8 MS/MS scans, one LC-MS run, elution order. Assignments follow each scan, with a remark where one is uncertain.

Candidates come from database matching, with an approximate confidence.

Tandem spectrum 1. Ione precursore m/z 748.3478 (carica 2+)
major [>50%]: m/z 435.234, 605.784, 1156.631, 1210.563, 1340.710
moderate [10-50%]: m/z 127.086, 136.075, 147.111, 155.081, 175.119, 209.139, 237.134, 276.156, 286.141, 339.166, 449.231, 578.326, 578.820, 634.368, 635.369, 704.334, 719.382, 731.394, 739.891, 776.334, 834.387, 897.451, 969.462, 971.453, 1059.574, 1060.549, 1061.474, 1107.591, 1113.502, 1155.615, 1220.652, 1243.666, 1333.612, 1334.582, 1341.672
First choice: GEVPGSHQGPDPYR
P(correct): 0.90
Next best: none close
Mass error: -2.7 ppm; Cleavage: one end was not made by the enzyme
Identified fragments: y3+ at 435.234; y11++ at 605.784; y11+ at 1210.563; y10+ at 1113.502; y1+ at 175.119; y6+ at 704.334; y8+ at 969.462; imm Y at 136.075; b3+ at 286.141; b11+ at 1061.474

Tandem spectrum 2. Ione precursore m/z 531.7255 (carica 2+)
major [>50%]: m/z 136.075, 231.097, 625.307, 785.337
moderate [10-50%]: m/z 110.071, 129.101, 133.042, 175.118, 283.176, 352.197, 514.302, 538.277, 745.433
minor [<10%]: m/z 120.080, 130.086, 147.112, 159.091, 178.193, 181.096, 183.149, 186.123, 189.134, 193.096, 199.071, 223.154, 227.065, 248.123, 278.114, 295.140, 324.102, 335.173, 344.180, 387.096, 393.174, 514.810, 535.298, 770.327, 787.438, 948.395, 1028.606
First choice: GGYC(cam)SWYR(me)
P(correct): 0.85
Next best: none close
Mass error: -2.3 ppm
Identified fragments: imm Y at 136.075; y5+ at 785.337; y4+ at 625.307; imm C(cam) at 133.042; y3+ at 538.277; y2+ at 352.197; b3+ at 278.114; y1+ at 189.134; imm W at 159.091; y5++ at 393.174; y2-NH3+ at 335.173; y6+ at 948.395; internal-YC(cam) at 324.102

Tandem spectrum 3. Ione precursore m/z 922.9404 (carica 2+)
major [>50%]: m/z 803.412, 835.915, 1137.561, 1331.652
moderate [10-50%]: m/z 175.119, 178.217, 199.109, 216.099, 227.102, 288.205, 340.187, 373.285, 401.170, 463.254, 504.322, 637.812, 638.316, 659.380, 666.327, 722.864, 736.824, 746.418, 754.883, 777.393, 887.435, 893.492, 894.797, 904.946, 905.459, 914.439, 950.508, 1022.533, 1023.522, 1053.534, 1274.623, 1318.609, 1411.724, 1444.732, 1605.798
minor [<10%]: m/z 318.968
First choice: SSPELGHDEFSTQALAR
P(correct): 0.99
Next best: none close
Mass error: -2.1 ppm; Cleavage: one end was not made by the enzyme
Identified fragments: y12+ at 1331.652; y10+ at 1137.561; y15++ at 835.915; internal-PE at 227.102; y11+ at 1274.623; y8+ at 893.492; y9+ at 1022.533; y13+ at 1444.732; y7+ at 746.418; b4+ at 401.170; y1+ at 175.119; y11++ isotope at 638.316; p-NH3++ at 914.439; internal-PE-CO at 199.109; y11++ at 637.812; y13++ at 722.864; y12++ at 666.327; internal-PEL at 340.187; y6+ at 659.380

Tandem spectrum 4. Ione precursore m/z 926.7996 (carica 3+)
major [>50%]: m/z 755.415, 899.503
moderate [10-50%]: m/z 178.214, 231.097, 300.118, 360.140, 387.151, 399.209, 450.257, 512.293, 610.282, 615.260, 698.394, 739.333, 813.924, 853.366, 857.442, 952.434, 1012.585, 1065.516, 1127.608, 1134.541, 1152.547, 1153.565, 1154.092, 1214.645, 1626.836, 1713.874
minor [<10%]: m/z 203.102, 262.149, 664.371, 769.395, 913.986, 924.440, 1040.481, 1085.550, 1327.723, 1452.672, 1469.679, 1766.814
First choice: no reliable match

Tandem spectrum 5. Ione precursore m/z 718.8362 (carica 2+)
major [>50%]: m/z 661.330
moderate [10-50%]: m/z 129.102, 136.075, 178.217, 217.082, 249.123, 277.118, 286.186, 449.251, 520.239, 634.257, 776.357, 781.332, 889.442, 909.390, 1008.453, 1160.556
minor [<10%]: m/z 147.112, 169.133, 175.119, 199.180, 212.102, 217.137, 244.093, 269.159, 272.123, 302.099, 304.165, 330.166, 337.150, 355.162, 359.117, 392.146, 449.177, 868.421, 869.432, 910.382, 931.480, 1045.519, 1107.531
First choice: FEDGVLDPDYPR(me)
P(correct): 0.65
Next best: none close
Identified fragments: y3+ at 449.251; y7+ at 889.442; a2+ at 249.123; y10+ at 1160.556; b7+ at 776.357; b2+ at 277.118; imm Y at 136.075; y2+ at 286.186; y9+ at 1045.519; y2-NH3+ at 269.159; b3+ at 392.146; internal-DGV at 272.123; internal-EDG at 302.099

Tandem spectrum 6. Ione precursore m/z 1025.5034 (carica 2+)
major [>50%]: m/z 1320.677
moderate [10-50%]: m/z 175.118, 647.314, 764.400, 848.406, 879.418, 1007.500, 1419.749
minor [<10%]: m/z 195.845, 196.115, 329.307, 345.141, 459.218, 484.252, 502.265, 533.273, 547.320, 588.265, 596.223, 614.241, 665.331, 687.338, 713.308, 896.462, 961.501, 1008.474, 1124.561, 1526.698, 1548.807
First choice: AGDTREVPVYIGEDSTIAR with an M+1 precursor
P(correct): 0.90
Next best: none close
Identified fragments: y12+ at 1320.677; y1+ at 175.118; y8+ at 848.406; y13+ at 1419.749; y5+ at 547.320; y10+ at 1124.561; y9+ at 961.501; y14+ at 1548.807; b4+ at 345.141

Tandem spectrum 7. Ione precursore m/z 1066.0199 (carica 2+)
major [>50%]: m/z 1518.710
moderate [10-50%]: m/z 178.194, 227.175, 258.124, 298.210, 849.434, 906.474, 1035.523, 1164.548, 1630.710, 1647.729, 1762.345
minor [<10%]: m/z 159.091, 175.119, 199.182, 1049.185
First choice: LIAWEPEQEEEVTMVTAR
P(correct): 0.90
Next best: none close
Mass error: -2.4 ppm
Identified fragments: y13+ at 1518.710; internal-AW at 258.124; b2+ at 227.175; y14+ at 1647.729; y9+ at 1035.523; y8+ at 906.474; y10+ at 1164.548; y14-NH3+ at 1630.710; b3+ at 298.210; y1+ at 175.119; imm W at 159.091; a2+ at 199.182

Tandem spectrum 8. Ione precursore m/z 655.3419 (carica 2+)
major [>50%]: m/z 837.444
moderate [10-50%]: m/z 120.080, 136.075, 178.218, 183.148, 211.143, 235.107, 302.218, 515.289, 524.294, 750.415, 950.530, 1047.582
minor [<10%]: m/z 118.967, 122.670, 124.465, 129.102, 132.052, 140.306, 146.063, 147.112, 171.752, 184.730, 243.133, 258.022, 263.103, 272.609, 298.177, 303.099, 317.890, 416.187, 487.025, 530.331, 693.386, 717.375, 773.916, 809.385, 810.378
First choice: DFPLSGYVELR(me)
P(correct): 0.80
Next best: DFPLSGYVE(me)LR - 0.05
The doubt is over which residue is modified.
Identified fragments (top candidate): y7+ at 837.444; internal-PL-CO at 183.148; y8+ at 950.530; a2+ at 235.107; y9+ at 1047.582; y9++ at 524.294; y6+ at 750.415; internal-PL at 211.143; y2+ at 302.218; imm Y at 136.075; imm F at 120.080; y9-H2O++ at 515.289; b2+ at 263.103; y4+ at 530.331; internal-PLS at 298.177; y5+ at 693.386; internal-EL at 243.133

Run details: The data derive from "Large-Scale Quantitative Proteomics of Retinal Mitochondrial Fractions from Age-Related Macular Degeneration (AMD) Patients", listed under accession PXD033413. Source organism: Homo sapiens. Recorded for this sample: material: retinal pigment epithelium, organelle-enriched fraction; clinical group: no AMD (Minnesota Grading System stage 1). Protein cleavage by trypsin. The data come from Orbitrap Fusion Lumos.